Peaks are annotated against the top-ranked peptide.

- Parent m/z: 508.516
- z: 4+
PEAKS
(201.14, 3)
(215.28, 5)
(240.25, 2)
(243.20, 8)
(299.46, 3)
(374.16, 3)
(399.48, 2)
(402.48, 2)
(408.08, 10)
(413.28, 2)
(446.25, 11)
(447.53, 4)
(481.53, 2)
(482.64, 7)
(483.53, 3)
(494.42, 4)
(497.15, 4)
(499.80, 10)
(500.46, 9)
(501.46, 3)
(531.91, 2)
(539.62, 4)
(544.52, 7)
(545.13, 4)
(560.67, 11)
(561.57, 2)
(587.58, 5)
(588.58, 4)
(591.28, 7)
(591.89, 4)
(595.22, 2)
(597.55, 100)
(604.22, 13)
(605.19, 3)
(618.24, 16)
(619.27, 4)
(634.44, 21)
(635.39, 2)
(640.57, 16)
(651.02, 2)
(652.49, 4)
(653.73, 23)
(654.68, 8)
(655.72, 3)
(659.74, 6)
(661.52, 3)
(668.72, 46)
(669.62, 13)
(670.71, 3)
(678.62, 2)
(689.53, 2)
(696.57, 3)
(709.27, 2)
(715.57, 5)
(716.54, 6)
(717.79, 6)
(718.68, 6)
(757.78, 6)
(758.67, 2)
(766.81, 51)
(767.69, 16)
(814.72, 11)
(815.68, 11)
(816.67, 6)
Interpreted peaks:
| m/z | ion |
|---|---|
| 402.48 | y4 |
| 531.91 | y9 2+ |
| 560.67 | y10 2+ |
| 618.24 | y11 2+ |
| 668.72 | y12 2+ |
| 446.25 | y12 3+ |
| 766.81 | y14 2+ |
| 243.20 | b2 |
| 500.46 | b5 |
| 597.55 | b6 |
| 696.57 | b7 |
| 815.68 | b15 2+ |
| 215.28 | a2 |
Best candidate: IEGTVPVTDGTWHHVAGVR
Posterior probability: 0.99
Mods: none
Explained intensity: 48%
Bond coverage: 8 of 18
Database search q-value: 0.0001
Taxon: Selaginella moellendorffii
Stretches of unproven order: I1-E2, G3-V5, T11-V15, A16-R19

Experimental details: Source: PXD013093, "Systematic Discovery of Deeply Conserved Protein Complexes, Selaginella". The sample was taken from Selaginella moellendorffii. Conditions of this sample: run type: fraction series; material: green tissue; extract: native protein extract, size exclusion chromatography; fraction: SEC fraction 26. The proteins were cleaved with trypsin. Data were collected on Orbitrap Fusion Lumos. Fragment m/z values are accurate only to about 0.5.